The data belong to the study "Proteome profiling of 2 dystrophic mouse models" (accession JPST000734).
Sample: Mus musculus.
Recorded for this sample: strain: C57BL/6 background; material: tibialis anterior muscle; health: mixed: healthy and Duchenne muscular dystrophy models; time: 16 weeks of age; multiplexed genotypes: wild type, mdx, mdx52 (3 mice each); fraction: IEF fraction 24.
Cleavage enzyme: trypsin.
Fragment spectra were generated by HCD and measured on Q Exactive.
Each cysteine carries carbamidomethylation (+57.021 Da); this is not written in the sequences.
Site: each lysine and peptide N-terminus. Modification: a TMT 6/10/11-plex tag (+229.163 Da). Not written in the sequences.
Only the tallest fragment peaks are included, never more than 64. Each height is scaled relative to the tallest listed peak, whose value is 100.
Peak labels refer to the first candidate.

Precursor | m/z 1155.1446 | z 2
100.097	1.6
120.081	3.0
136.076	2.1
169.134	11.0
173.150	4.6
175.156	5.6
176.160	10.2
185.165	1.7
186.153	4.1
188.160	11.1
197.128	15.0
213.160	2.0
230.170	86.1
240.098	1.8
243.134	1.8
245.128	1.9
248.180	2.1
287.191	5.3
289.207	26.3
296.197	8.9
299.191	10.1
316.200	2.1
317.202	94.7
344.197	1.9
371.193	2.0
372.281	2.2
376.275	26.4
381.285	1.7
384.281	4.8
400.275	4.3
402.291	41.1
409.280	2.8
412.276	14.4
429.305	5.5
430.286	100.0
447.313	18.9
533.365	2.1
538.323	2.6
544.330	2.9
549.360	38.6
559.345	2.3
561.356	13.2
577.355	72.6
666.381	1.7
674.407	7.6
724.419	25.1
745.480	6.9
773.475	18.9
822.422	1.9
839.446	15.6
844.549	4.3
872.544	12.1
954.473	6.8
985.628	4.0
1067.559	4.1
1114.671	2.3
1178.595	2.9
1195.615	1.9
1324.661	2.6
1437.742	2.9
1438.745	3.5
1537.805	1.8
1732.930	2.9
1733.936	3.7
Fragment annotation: b2 430.286 | b1 317.202 | cleaved tag 230.170 | b3 577.355 | a2 402.291 | a3 549.360 | y1 376.275 | a1 289.207 | y4 724.419 | y2 447.313 | b5 773.475 | y5 839.446 | internal-PV 197.128 | b2-H2O 412.276 | y3 561.356 | b6 872.544 | internal-PV-CO 169.134 | internal-PVV 296.197 | b4 674.407 | a5 745.480 | y6 954.473 | y2-H2O 429.305 | a6 844.549 | y7 1067.559 | b7 985.628 | y13 isotope 1733.936 | y10 isotope 1438.745 | imm(F) 120.081 | y10 1437.742 | y8-NH3 1178.595 | y13 1732.930 | y3-NH3 544.330 | internal-PVVL 409.280 | internal-PVVLE 538.323 | y9 1324.661 | b3-H2O 559.345 | b8 1114.671 | imm(Y) 136.076 | internal-LEQ 371.193 | internal-VL 213.160 | internal-FP 245.128 | internal-FPV 344.197 | y5-NH3 822.422 | y8 1195.615 | internal-LE 243.134 | internal-PVVLEQ 666.381 | internal-VL-CO 185.165
Candidate sequences:
- SLFPVVLEQLDDYNAK (confidence 0.99)
Calculated monoisotopic mass: 2308.2720 Da
Precursor mass error: +1.1 ppm
Intensity explained: 91%
Cleavages seen: 15 of 15
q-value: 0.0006